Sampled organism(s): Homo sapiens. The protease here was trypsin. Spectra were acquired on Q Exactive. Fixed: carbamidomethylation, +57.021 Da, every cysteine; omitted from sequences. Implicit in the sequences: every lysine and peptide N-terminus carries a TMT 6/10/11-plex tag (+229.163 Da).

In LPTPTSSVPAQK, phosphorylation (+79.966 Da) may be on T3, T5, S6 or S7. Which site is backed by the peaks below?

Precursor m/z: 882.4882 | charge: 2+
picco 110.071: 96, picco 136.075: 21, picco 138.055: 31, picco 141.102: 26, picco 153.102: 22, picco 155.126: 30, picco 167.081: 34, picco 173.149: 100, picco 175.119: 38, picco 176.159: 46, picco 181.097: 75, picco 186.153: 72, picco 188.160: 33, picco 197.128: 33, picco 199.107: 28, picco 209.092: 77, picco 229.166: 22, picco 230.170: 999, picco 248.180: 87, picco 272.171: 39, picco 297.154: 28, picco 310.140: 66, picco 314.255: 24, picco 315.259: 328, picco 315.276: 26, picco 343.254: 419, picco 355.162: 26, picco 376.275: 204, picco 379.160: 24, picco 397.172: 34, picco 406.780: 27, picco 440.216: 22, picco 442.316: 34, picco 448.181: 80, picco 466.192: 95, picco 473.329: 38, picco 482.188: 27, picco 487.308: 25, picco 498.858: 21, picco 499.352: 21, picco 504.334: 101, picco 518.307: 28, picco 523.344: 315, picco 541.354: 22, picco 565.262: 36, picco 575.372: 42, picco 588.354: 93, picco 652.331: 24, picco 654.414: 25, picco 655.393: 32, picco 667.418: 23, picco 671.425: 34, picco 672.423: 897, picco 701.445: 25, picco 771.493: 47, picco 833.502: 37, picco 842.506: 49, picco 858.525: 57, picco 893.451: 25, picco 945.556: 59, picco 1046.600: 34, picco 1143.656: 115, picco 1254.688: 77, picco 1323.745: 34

When tested against y8 at 1046.600 and y9 at 1143.656, the placement at T3 holds and the placement at T5 does not. y7 at 945.556, y8 at 1046.600 and y9 at 1143.656 will fit T3 but will not fit S6. T3, not S7, is consistent with y6 at 858.525, y7 at 945.556 and y9 at 1143.656. Site assignment: T3 (LPT(ph)PTSSVPAQK).

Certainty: 99%
Labelled peaks:
| m/z | ion |
|---|---|
| 376.275 | y1 |
| 504.334 | y2 |
| 575.372 | y3 |
| 672.423 | y4 |
| 771.493 | y5 |
| 858.525 | y6 |
| 945.556 | y7 |
| 1046.600 | y8 |
| 1143.656 | y9 |
| 343.254 | b1 |
| 487.308 | y2-NH3 |
| 654.414 | y4-H2O |
| 655.393 | y4-NH3 |
| 1323.745 | y11-H3PO4 |
| 523.344 | b3-H3PO4 |
| 315.259 | a1 |
| 833.502 | precursor-H3PO4++ |
| 181.097 | PT-H2O internal |
| 197.128 | VP internal |
| 199.107 | PT internal |
| 297.154 | PAQ internal |
| 230.170 | whole tag |